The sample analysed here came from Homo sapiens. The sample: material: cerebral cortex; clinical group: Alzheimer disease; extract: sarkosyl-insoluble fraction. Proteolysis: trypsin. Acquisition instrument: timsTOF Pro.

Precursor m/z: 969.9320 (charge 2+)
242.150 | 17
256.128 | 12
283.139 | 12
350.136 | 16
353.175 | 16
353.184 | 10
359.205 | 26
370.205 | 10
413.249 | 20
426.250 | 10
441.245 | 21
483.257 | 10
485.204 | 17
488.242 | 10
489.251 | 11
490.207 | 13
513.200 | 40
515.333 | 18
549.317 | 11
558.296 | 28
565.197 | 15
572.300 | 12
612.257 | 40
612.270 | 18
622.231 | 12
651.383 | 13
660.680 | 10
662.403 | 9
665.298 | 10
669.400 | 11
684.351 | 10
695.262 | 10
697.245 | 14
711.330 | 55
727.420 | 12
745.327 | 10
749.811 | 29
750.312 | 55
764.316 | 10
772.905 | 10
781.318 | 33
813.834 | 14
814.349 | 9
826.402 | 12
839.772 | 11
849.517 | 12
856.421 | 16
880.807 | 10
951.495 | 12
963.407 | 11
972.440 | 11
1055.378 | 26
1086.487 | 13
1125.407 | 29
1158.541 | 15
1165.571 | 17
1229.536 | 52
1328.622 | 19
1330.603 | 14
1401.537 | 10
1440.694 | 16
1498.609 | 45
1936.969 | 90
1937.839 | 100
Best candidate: GIAAQPLYAGYC(+71.04)NHENM(+15.99) (fair, 70%); or GIAAQPLYAGYC(+71.04)NH(+15.99)ENM (speculative, 15%)
Taxon: Homo sapiens
Precursor neutral mass: 1937.849 Da
Identified fragments, taking the likeliest candidate: 242.15 is b3, 413.25 is a5, 441.25 is b5, 651.38 is b7, 749.81 is y12^2, 813.83 is y13^2, 1125.41 is y9, 1498.61 is y12